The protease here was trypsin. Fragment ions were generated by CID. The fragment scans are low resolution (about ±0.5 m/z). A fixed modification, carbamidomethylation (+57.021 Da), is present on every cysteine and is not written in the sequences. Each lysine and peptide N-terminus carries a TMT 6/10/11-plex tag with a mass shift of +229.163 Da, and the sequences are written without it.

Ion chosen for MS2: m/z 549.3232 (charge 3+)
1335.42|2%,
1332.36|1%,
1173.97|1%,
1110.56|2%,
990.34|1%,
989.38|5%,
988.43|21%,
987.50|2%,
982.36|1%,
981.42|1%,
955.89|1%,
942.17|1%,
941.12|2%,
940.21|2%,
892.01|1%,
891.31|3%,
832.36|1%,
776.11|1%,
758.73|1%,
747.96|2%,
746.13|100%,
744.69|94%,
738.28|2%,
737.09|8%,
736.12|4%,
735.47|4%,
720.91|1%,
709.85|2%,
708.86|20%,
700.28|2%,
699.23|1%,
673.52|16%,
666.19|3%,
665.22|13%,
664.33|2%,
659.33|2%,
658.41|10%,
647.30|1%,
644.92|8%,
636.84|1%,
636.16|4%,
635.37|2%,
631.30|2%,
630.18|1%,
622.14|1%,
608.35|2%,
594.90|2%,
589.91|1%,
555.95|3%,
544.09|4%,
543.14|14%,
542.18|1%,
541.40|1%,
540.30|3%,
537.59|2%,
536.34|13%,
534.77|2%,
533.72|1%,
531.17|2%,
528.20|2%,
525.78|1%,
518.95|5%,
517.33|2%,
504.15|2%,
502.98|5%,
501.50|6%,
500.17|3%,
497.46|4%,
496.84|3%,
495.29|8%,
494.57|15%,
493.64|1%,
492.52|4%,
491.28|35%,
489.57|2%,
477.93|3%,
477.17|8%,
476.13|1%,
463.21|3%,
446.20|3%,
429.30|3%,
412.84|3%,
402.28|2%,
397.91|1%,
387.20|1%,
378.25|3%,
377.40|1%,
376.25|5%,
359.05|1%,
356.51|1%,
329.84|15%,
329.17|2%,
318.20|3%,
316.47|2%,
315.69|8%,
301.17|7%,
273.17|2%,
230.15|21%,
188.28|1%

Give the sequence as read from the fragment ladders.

The precursor at m/z 549.3232 with charge 3+ has a neutral mass of 1644.948 Da.

y-ion ladder, read starting at the C-terminus, from H2O plus a proton (19.018):
y1 376.25: +357.23 = K(+229.16)
y2 536.34: +160.09 = C(+57.02)
y3 665.22: +128.88 = E
y5 891.31: +226.09 = a gap consistent with E + P, or L/I + L/I
y6 988.43: +97.12 = P
From the last y ion to the intact peptide (MH+): 657.53 = a gap consistent with A + K(+229.16), after taking off the terminal +229.16

The b-ion series, read from the N-terminus, with a start of 1.007 (one proton):
b1 301.17: +300.16 = A with the terminal +229.16
b2 658.41: +357.24 = K(+229.16)

The steps fix AKP<gap 226.09>ECK, where a mass stands for residues that they leave open.

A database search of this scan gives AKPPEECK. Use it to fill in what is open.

226.09 = PE (calculated 226.095)
The whole peptide comes to 1644.948 Da, against 1644.948 measured.

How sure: near certain
Fragment matches:
376.25: y1+
536.34: y2+
665.22: y3+
891.31: y5+
446.20: y5++
988.43: y6+
494.57: y6++
673.52: y7++
301.17: b1+
658.41: b2+
329.84: b2++
378.25: b3++
491.28: b5++
555.95: b6++
273.17: a1+
543.14: parent-H2O+++
377.40: y1+ iso1
659.33: b2+ iso1
666.19: y3+ iso1
989.38: y6+ iso1